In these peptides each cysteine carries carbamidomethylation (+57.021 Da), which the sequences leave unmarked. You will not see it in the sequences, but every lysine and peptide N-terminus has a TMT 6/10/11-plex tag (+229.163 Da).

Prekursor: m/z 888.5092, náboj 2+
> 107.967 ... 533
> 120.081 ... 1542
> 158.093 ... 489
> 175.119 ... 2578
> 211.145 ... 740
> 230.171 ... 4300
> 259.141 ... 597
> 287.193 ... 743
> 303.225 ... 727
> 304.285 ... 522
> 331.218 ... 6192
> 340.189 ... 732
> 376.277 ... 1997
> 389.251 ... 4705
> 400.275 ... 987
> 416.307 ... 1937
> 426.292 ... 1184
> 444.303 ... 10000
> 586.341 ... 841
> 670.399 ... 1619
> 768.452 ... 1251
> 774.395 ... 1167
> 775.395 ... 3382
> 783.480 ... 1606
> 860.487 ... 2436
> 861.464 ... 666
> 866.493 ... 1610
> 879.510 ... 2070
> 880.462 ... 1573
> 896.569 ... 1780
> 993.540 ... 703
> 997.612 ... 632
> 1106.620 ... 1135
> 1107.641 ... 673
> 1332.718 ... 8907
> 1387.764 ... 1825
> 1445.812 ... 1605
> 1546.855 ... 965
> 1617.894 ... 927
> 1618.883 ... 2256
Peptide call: TLPELITQFDLTR
Confidence: 0.99
Also possible: n/a
Modified residues: only the fixed ones
Precursor mass error: +0.4 ppm
Backbone bonds with an ion: 8 of 12
Order not fixed by the main ion series: P3-E4, Q8-D10, L11-T12
Ions assigned: 120.081: immonium F; 158.093: y1-NH3; 175.119: y1; 211.145: int. LP; 230.171: tag ion; 259.141: y2-NH3; 303.225: a1; 331.218: b1; 340.189: int. LPE; 389.251: y3; 416.307: a2; 426.292: b2-H2O; 444.303: b2; 670.399: b4; 783.480: b5; 879.510: prec-H2O 2+; 880.462: y7; 896.569: b6; 993.540: y8; 997.612: b7; 1106.620: y9; 1332.718: y11; 1387.764: b10; 1445.812: y12

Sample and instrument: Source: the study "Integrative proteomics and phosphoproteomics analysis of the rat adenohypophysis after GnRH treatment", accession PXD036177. This one is from Rattus norvegicus. Sample conditions: material: adenohypophysis; multiplexed conditions: negative control and GnRH (gonadorelin) treated. Peptides were generated by digestion with trypsin. The measurements used Q Exactive HF as the mass spectrometer and HCD for fragmentation.